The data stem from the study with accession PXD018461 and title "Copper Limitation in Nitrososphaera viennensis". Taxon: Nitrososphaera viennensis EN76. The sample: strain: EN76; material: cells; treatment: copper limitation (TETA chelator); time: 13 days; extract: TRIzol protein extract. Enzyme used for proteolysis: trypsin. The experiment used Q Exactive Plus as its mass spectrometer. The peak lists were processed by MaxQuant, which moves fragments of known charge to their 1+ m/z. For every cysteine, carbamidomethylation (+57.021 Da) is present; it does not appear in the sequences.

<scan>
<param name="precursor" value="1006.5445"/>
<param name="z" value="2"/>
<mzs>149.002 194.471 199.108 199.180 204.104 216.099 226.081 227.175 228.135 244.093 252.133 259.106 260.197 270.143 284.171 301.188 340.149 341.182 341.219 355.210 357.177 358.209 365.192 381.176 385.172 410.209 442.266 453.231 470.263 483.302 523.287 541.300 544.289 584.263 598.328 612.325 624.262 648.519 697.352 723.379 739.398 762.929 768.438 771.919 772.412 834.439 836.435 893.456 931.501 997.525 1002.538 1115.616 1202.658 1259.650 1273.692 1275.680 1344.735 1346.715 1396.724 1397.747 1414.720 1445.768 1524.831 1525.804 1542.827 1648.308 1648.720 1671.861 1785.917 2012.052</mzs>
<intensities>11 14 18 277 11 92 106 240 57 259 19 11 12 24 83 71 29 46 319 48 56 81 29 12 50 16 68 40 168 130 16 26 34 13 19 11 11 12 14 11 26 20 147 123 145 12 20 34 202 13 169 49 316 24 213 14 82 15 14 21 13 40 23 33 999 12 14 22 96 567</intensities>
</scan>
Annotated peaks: y2 (284.171), y3 (355.210), y4 (483.302), y5 (598.328), y7 (768.438), y8 (931.501), y9 (1002.538), y10 (1115.616), y11 (1202.658), y12 (1273.692), y13 (1344.735), y14 (1445.768), y14^2 (723.379), y15 (1542.827), y15^2 (771.919), y16 (1671.861), y16^2 (836.435), y17 (1785.917), y17^2 (893.456), b2 (227.175), b3 (341.219), b4 (470.263), b7 (739.398), y15-H2O (1524.831), y15-NH3 (1525.804), b4-NH3 (453.231), b14-H2O (1396.724), b14-NH3 (1397.747), a2 (199.180), a4 (442.266), precursor-H2O^2 (997.525), int. PT (199.108), int. NE-CO (216.099), int. NE-H2O (226.081), int. IN (228.135), int. NE (244.093), int. PTA-H2O (252.133), int. PTA (270.143), int. PTAA (341.182), int. INE (357.177), int. PTAASL (541.300)
What it could be: {"IINEPTAASLAYGLDKAHK": "very strong, 99%"}
Modifications: none
Molecular formula: C90H146N24O28
Theoretical neutral mass: 2011.0738 Da
Explained intensity: 79%
Backbone bonds with an ion: 15 of 18
Organism: Nitrososphaera viennensis
Neutral mass: 2011.074 Da
Residues whose order the peaks leave open: G13-L14, H18-K19